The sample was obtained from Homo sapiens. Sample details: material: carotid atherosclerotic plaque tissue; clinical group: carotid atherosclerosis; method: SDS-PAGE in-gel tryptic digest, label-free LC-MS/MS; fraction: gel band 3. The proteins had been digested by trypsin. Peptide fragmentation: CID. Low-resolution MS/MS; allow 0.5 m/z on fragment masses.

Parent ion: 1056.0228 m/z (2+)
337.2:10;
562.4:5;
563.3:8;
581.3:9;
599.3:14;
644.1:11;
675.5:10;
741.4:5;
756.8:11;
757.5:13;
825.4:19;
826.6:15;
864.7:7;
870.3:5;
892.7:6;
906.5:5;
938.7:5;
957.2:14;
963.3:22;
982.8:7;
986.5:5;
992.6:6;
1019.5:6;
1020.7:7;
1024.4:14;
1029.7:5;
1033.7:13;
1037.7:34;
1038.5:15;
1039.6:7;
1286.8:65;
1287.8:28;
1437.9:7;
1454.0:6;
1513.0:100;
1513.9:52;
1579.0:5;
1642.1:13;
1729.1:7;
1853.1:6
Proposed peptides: {"EGPVSEPEPGTQEVLC(pam)QLK": "35%", "anything else": "65%"}
Observed mass: 2110.031 Da
Peak assignments: y4 = 562.4; b6-H2O = 581.3; b6 = 599.3; y11^2 = 644.1; y5 = 675.5; y13^2 = 756.8; b8 = 825.4; y17^2 = 963.3; y18-H2O^2 = 982.8; y11 = 1286.8; y11 isotope = 1287.8; y13 = 1513.0; y13 isotope = 1513.9; y14 = 1642.1; y15 = 1729.1